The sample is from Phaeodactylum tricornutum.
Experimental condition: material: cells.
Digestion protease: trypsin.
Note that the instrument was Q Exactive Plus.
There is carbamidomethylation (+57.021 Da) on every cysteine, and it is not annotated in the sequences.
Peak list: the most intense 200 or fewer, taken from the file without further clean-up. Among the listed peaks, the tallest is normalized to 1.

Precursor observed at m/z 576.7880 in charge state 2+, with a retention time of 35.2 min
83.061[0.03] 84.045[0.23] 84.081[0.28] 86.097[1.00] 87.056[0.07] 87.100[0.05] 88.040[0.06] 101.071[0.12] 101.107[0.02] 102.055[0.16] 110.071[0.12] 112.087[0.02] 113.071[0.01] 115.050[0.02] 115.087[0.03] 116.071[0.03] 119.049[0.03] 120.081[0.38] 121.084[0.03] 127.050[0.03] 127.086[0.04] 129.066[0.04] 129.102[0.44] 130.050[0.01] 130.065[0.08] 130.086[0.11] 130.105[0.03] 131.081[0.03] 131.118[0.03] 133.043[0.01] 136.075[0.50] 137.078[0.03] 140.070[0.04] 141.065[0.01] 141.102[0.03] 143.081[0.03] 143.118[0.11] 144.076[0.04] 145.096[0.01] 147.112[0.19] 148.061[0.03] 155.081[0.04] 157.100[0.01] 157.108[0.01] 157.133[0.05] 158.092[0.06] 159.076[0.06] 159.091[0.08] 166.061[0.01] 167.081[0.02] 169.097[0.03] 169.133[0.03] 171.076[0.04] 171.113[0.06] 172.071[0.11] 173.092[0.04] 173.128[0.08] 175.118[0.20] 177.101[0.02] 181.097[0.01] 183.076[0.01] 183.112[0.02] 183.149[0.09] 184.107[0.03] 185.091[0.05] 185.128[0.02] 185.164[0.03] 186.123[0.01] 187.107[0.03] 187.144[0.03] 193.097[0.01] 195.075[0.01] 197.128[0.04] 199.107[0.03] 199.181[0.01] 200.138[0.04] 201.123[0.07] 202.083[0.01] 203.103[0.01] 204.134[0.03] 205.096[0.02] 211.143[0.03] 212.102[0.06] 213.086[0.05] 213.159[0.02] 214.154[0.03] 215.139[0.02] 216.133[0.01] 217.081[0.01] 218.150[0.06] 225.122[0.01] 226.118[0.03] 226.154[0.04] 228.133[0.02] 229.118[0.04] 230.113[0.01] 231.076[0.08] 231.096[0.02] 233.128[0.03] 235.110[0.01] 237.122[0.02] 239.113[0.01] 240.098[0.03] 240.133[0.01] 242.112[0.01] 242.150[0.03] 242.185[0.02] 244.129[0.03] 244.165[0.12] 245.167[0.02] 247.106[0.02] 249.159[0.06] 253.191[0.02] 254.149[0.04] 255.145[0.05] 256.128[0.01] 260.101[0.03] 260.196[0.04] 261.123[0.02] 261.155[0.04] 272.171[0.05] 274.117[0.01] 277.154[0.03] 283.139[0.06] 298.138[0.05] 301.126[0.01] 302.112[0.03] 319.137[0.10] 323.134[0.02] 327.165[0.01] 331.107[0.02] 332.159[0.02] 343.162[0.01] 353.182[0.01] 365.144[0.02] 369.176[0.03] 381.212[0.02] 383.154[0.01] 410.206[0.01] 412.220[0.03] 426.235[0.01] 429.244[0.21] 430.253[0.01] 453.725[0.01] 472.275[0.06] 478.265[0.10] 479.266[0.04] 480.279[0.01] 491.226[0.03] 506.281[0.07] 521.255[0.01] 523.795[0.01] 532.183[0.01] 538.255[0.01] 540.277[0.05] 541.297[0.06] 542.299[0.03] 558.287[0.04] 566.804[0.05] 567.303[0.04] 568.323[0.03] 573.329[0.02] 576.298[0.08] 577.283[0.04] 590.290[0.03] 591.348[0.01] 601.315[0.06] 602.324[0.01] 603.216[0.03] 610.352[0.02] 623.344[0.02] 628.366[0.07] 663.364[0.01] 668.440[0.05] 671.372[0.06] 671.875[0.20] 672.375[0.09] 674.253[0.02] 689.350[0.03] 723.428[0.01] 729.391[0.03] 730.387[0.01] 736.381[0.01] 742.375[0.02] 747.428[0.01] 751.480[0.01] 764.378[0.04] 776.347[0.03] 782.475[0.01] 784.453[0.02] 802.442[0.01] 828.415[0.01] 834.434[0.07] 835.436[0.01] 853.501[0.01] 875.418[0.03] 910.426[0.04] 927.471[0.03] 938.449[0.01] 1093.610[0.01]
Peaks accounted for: 86.097 -> imm(L/I); 136.075 -> imm(Y); 129.102 -> y1-H2O+; 120.081 -> imm(F); 84.081 -> imm(K-NH3); 84.045 -> imm(E-H2O); 429.244 -> y4+; 147.112 -> y1+; 102.055 -> imm(E); 130.086 -> y1-NH3+; 172.071 -> b2+; 319.137 -> b3+; 201.123 -> y2-NH3+; 834.434 -> y7+; 87.056 -> a1+; 218.150 -> y2+; 671.372 -> y6+; 283.139 -> PNA internal; 87.100 -> imm(L/I) iso1; 540.277 -> y5-H2O+; 200.138 -> y2-H2O+; 558.287 -> y5+; 144.076 -> a2+; 121.084 -> imm(F) iso1; 302.112 -> b3-NH3+; 137.078 -> imm(Y) iso1; 412.220 -> y4-NH3+; 101.107 -> imm(K); 301.126 -> b3-H2O+; 835.436 -> y7+ iso1
Suggested sequence: NGFYIEPNAK
Estimated probability: 99%
Next best: none found
Chemical formula: C53H77N13O16; Calculated mass: 1151.5611 Da; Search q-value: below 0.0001; Source protein: Small ribosomal subunit protein mS29 (PTTT1_LOCUS7219, A0A8J9WZL6); Taxon: Phaeodactylum tricornutum; Residues whose order the peaks leave open: N1-G2, P7-N8